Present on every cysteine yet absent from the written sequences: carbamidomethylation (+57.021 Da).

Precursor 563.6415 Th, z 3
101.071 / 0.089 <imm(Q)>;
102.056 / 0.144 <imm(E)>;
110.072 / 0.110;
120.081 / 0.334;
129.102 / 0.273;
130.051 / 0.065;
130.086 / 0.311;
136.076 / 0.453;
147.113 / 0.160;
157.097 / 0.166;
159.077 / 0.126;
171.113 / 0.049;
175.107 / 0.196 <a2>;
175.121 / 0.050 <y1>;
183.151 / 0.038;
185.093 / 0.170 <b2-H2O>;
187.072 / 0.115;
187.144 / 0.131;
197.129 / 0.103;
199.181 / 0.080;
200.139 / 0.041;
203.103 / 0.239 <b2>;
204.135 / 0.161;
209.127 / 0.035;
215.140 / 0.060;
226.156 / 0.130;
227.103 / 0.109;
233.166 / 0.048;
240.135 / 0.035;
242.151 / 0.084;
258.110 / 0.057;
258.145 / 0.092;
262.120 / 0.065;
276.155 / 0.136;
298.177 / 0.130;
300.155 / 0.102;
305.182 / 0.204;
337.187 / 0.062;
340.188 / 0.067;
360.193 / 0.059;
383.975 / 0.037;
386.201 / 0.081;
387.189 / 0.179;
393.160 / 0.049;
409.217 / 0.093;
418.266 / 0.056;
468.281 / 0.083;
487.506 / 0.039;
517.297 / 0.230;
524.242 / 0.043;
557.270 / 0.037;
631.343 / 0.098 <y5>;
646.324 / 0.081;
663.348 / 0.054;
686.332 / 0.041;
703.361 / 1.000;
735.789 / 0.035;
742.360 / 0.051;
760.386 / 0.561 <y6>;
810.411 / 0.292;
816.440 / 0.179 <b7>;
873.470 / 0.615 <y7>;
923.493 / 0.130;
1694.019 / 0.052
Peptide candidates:
1) TTNMLVRLEQSLQR [high, 90%]
Chemical formula: C70H125N23O23S
Mass error: -0.7 ppm
Explained intensity: 25%
Bonds covered: 5 of 13
Residues the ladder does not order: N3-R7, Q10-Q13

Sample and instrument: Digested with trypsin. Spectrometer: Q Exactive. Processing: isotope clusters collapsed and converted to charge 1; other peaks left as measured.